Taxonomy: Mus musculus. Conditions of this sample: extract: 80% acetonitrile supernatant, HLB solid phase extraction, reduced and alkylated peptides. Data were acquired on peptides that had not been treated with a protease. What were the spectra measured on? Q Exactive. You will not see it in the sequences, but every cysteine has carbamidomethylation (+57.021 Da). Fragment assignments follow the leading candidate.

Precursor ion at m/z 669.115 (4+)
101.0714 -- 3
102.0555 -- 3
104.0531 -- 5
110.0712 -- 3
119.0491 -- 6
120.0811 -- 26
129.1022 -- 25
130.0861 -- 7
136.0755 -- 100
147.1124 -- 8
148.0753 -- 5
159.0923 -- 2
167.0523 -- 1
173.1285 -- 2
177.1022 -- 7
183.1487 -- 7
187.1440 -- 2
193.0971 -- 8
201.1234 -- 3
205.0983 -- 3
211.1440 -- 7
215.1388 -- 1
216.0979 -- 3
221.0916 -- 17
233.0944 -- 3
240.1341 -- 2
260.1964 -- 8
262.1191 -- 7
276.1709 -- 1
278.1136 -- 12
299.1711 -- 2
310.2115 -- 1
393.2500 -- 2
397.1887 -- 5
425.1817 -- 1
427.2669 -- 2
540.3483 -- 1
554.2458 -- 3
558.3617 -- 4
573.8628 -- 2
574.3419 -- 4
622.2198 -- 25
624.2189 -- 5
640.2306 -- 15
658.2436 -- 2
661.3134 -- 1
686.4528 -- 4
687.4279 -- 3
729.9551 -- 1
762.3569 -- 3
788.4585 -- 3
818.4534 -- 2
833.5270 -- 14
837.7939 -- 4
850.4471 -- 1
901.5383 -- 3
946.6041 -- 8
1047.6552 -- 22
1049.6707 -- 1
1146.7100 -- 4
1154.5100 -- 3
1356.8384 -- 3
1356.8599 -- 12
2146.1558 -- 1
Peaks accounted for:
101.0714,Q immonium
102.0555,E immonium
104.0531,M immonium
120.0811,F immonium
129.1022,y1-H2O
130.0861,y1-NH3
136.0755,Y immonium
147.1124,y1
173.1285,internal-VT-CO
177.1022,internal-GF-CO
183.1487,internal-PL-CO
187.1440,y3²⁺
193.0971,a2
201.1234,internal-VT
205.0983,internal-GF
211.1440,internal-PL
215.1388,internal-TL
216.0979,internal-SQ
221.0916,b2
233.0944,internal-MT
260.1964,y2
262.1191,internal-GGF
276.1709,internal-FK
278.1136,b3
299.1711,internal-NAI
310.2115,internal-PLV
397.1887,a4
425.1817,b4
427.2669,internal-KNAI
558.3617,y5
573.8628,y10²⁺
686.4528,y6
818.4534,y22³⁺
833.5270,y7
946.6041,y8
1047.6552,y9
1356.8599,y12
Top hit: YGGFMTSEKSQTPLVTLFKNAIIK
Posterior probability: 0.99
Modified residues: none | Backbone bonds with an ion: 13 of 23 | Protein match: Pro-opiomelanocortin (Pomc, P01193) | Protein positions: 205-228 | Measured neutral mass: 2672.431 Da | Order taken from the database: Y1-G2, M5-T12, P13-L14, N20-A21